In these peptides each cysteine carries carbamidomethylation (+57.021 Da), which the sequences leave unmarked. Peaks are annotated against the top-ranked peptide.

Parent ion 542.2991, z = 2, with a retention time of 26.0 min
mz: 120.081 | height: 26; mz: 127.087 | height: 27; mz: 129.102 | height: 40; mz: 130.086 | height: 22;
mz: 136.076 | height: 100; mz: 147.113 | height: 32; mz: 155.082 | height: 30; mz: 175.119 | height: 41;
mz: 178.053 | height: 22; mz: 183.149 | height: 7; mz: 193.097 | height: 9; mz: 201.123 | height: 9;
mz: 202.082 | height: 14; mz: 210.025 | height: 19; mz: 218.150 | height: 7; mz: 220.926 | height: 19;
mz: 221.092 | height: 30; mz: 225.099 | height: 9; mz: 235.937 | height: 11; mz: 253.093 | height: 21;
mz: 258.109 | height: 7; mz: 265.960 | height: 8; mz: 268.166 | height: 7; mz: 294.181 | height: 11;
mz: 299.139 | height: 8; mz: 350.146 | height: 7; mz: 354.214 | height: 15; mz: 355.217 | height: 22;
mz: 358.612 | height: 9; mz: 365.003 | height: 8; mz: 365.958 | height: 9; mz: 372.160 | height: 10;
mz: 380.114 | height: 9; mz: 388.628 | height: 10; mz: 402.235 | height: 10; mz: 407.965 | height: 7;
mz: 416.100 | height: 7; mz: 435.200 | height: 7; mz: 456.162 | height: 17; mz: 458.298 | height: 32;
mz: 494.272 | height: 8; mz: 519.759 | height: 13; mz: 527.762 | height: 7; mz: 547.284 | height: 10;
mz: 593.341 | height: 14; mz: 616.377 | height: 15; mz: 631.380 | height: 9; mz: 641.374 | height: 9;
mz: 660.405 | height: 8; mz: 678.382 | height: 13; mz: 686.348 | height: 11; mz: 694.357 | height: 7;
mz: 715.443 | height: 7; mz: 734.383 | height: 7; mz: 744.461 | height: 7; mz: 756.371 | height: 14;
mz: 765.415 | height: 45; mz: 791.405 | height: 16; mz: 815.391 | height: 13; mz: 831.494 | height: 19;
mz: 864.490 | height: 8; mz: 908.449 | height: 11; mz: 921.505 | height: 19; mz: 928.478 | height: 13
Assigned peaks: y1 175.119; a2 225.099; b2 253.093; b4-H2O 435.200; y5 631.380; y6 744.461; y7 831.494
Putative peptide: DHSIIETLR
P(correct): 60%
Lower-ranked matches: anything else 40%
Neutral mass: 1082.584 Da

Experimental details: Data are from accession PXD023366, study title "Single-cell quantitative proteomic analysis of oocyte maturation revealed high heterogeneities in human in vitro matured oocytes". Origin (species): Homo sapiens. Sample details: material: oocyte (single cell); time: germinal vesicle stage; treatment: none (immature). The digesting enzyme was trypsin. These are HCD spectra acquired on Q Exactive HF.